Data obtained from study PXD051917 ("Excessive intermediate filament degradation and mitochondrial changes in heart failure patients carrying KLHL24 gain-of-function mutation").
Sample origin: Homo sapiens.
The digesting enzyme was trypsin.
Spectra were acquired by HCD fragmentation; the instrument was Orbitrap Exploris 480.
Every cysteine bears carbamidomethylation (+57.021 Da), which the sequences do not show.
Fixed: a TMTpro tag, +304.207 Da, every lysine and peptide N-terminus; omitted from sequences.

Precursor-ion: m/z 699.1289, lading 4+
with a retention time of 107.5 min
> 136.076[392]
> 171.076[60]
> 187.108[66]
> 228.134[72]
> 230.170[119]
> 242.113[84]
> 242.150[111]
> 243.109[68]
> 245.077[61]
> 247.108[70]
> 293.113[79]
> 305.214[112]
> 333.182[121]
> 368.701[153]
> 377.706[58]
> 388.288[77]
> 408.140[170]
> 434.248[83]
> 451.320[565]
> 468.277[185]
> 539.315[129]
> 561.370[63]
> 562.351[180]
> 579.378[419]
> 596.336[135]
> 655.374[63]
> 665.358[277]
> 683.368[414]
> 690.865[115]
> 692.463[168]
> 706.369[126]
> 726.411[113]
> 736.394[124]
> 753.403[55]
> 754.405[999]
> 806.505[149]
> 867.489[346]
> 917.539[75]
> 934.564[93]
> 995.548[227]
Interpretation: YAGSALQYEDVSTAVQNLQK (confidence 99%)
Molecular formula: C111[13C]14H199N27[15N]4O40
Precursor mass error: +0.8 ppm
Matched intensity: 84%
Protein match: Vacuolar protein sorting-associated protein VTA1 homolog (VTA1, Q9NP79)
Protein positions: 278-297
Order not shown by the fragments: Y8-V15
Interpreted peaks: 451.320 y1 +K; 579.378 y2 +Q; 692.463 y3 +L; 806.505 y4 +N; 934.564 y5 +Q; 468.277 b1 +Y; 539.315 b2 +A; 596.336 b3 +G; 683.368 b4 +S; 754.405 b5 +A; 867.489 b6 +L; 995.548 b7 +Q; 561.370 y2-H2O; 562.351 y2-NH3; 917.539 y5-NH3; 665.358 b4-H2O; 736.394 b5-H2O; 655.374 a4; 726.411 a5; 187.108 internal VS; 228.134 internal VQ; 242.150 internal LQ; 243.109 internal QN; 245.077 internal ED; 293.113 internal YE; 408.140 internal YED; 136.076 immonium Y; 305.214 cleaved tag